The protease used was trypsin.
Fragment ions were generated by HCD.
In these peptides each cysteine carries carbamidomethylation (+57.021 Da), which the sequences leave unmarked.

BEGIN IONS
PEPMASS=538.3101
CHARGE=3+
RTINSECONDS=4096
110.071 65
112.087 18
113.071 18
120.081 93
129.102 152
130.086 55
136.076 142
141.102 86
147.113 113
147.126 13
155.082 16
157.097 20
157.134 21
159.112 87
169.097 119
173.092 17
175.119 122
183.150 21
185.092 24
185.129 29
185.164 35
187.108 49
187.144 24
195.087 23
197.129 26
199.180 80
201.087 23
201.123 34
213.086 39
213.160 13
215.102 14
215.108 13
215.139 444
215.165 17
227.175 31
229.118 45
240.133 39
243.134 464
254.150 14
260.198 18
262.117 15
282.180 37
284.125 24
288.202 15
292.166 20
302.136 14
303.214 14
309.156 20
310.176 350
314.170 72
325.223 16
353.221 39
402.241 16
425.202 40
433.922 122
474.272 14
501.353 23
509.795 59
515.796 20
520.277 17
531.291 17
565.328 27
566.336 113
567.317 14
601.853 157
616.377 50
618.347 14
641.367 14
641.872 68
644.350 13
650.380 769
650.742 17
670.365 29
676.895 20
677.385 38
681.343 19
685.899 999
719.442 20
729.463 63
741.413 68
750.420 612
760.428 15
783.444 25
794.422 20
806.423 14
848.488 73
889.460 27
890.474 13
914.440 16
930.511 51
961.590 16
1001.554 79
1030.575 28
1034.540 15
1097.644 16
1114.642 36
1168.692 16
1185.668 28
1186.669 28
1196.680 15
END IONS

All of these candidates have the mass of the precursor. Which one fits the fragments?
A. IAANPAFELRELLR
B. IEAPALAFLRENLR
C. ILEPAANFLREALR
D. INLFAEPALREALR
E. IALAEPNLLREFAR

Choose B, IEAPALAFLRENLR. Matched b and y fragment ions: 4 for A, 13 for B, 5 for C, 3 for D and 4 for E.

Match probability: 0.99
Annotated peaks: immonium R-NH3 = 112.087, immonium F = 120.081, internal AP-CO = 141.102, internal AL-CO = 157.134, internal AP = 169.097, internal EA-CO = 173.092, y1 = 175.119, internal AL = 185.129, internal EA = 201.087, a2 = 215.139, internal APA = 240.133, b2 = 243.134, internal PAL = 282.180, y2 = 288.202, b3 = 314.170, internal APAL = 353.221, y3 = 402.241, y11 3+ = 433.922, y7 2+ = 474.272, y8 2+ = 509.795, y4 = 531.291, y9 2+ = 566.336, y10 2+ = 601.853, y11-NH3 2+ = 641.872, y11 2+ = 650.380, y5-NH3 = 670.365, y12-H2O 2+ = 676.895, y12-NH3 2+ = 677.385, y12 2+ = 685.899, y13-H2O 2+ = 741.413, y13 2+ = 750.420, y6-NH3 = 783.444, y7-NH3 = 930.511, y8-NH3 = 1001.554, y9-NH3 = 1114.642, y10-NH3 = 1185.668, y10-NH3 isotope = 1186.669